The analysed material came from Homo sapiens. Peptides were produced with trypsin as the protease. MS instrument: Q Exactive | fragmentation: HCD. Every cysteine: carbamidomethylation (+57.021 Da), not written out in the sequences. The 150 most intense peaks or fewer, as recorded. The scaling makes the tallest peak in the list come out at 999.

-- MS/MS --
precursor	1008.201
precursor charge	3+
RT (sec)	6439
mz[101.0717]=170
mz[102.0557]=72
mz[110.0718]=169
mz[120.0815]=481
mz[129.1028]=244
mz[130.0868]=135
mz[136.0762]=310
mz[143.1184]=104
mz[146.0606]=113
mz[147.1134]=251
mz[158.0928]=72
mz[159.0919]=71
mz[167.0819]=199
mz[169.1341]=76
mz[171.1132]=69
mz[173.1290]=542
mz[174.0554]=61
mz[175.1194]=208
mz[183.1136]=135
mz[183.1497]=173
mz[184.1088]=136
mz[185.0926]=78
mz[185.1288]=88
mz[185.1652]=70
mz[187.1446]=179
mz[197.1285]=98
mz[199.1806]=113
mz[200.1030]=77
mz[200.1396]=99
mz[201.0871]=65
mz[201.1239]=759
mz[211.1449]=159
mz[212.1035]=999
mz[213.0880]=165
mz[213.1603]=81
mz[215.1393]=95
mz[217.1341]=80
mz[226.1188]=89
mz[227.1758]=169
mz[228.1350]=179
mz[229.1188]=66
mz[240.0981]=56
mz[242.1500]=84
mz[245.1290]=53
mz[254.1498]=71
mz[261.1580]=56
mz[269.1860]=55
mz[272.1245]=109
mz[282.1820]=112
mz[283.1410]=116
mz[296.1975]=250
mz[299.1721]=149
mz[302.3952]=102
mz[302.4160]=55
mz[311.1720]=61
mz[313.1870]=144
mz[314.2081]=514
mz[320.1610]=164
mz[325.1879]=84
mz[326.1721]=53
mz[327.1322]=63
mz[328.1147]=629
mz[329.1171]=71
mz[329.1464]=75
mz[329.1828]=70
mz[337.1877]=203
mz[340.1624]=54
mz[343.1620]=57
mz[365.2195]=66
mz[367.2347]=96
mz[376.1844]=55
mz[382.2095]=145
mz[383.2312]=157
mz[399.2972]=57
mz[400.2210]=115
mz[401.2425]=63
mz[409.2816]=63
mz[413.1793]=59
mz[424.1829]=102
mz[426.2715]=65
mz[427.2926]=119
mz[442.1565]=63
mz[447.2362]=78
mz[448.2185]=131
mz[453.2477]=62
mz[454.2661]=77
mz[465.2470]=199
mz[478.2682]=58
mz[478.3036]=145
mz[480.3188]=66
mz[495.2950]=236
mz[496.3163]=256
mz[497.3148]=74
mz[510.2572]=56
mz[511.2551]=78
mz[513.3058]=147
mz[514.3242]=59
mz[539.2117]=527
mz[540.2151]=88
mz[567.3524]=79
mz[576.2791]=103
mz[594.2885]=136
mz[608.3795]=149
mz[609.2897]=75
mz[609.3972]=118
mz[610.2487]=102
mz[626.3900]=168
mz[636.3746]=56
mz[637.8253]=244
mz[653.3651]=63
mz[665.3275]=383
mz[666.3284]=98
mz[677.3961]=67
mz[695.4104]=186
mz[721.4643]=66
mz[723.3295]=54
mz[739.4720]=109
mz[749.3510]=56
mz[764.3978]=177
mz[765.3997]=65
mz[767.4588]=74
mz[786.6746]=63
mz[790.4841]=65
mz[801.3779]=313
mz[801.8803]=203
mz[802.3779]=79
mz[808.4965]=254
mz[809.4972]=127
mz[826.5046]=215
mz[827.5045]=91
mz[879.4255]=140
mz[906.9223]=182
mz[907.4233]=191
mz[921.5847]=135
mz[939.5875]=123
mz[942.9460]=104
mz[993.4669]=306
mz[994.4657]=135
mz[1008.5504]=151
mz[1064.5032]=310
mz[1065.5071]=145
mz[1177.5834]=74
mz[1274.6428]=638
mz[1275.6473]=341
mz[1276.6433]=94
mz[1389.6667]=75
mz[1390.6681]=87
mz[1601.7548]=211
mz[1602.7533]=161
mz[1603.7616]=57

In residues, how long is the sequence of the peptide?
28 residues long.

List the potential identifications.
  TVLLSIQALLSAPNPDDPLANDVAEQW[Trp->Kynurenin]K | 90%

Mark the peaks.
101.07  immonium Q
102.06  immonium E
129.10  y1-H2O
130.09  y1-NH3
143.12  VA-CO internal
147.11  y1
159.09  immonium W
171.11  VA internal
173.13  a2
183.11  b2-H2O
183.15  PL-CO internal
184.11  PN-CO internal
185.09  PD-CO internal
185.13  AL internal
185.17  VL-CO internal
199.18  LL-CO internal
200.10  QA internal
201.09  AE internal
201.12  b2
211.14  PL internal
212.10  PN internal
213.09  PD internal
213.16  VL internal
227.18  LL internal
242.15  IQ internal
282.18  PLA internal
283.14  APN internal
296.20  b3-H2O
299.17  LAN internal
311.17  SIQ-H2O internal
313.19  IQA internal
314.21  b3
320.16  y2-NH3
326.17  DPL internal
327.13  NPD internal
328.11  PDD internal
329.12  PDD internal M+1
329.15  NDV internal
329.18  SIQ internal
337.19  y2
399.30  a4
400.22  SIQA internal
409.28  b4-H2O
424.18  PNPD internal
426.27  IQAL internal
427.29  b4
442.16  NPDD internal
447.24  y3-H2O
448.22  y3-NH3
465.25  y3
496.32  b5-H2O
497.31  b5-H2O M+1
511.26  PLAND internal
514.32  b5
539.21  PNPDD internal
540.22  PNPDD internal M+1
576.28  y4-H2O
594.29  y4
609.29  PDDPLA internal
609.40  b6-H2O
637.83  y11^2+
665.33  y5
666.33  y5 M+1
764.40  y6
765.40  y6 M+1
801.38  y14^2+
801.88  y14^2+ M+1
802.38  y14^2+ M+2
808.50  b8-H2O
809.50  b8-H2O M+1
826.50  b8
827.50  b8 M+1
879.43  y7
906.92  y16^2+
907.42  y16^2+ M+1
921.58  b9-H2O
939.59  b9
993.47  y8
994.47  y8 M+1
1064.50  y9
1065.51  y9 M+1
1177.58  y10
1274.64  y11
1275.65  y11 M+1
1276.64  y11 M+2
1389.67  y12
1390.67  y12 M+1
1601.75  y14
1602.75  y14 M+1
1603.76  y14 M+2

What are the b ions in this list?
b2, b3, b4, b5, b8 and b9.

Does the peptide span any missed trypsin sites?
Missed cleavages: none.